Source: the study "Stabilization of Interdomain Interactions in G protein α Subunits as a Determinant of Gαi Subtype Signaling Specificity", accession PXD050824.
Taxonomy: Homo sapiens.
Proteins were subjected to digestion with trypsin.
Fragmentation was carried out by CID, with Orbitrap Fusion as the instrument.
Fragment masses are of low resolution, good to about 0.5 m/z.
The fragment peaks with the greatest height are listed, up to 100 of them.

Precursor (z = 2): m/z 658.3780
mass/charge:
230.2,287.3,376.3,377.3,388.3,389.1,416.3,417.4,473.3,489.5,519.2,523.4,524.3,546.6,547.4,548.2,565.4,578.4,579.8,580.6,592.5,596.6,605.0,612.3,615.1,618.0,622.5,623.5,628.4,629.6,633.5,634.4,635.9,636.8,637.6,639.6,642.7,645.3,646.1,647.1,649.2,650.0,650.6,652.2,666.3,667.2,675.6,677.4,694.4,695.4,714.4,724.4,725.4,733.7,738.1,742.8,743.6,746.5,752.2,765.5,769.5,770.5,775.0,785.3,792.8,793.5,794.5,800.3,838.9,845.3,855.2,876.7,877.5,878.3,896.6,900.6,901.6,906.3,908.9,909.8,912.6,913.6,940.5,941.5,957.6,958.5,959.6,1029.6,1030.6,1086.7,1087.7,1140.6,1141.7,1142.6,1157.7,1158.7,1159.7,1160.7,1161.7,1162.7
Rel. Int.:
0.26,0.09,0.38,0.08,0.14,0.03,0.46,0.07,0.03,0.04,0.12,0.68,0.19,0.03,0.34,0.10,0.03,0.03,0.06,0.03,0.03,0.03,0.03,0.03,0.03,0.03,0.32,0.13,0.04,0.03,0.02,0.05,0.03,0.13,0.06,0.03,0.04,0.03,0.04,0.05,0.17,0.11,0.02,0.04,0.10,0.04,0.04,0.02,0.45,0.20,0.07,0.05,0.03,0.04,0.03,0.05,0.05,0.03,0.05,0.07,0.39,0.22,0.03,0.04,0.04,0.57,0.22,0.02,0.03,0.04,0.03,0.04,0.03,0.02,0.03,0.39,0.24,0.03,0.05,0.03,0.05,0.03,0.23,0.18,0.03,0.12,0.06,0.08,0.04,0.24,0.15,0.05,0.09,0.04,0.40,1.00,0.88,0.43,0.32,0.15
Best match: [TMT6plex]-GEMFVFK[TMT6plex] (confidence 0.99)
Calculated mass: 1314.7412 Da; Share of listed intensity explained: 50%; Backbone bonds with an ion: 6 of 6; Measured neutral mass: 1314.741 Da; Residues whose order the peaks leave open: none
Peaks accounted for:
b_1: 287.3
y_1: 376.3
y_1 13C: 377.3
a_2: 388.3
b_2: 416.3
b_2 13C: 417.4
a_3: 519.2
y_2: 523.4
y_2 13C: 524.3
b_3: 547.4
b_3 13C: 548.2
y_3: 622.5
y_3 13C: 623.5
precursor-H2O^2: 649.2
b_4: 694.4
b_4 13C: 695.4
y_4: 769.5
y_4 13C: 770.5
b_5: 793.5
b_5 13C: 794.5
y_5: 900.6
y_5 13C: 901.6
a_6: 912.6
b_6: 940.5
b_6 13C: 941.5
y_6: 1029.6
y_6 13C: 1030.6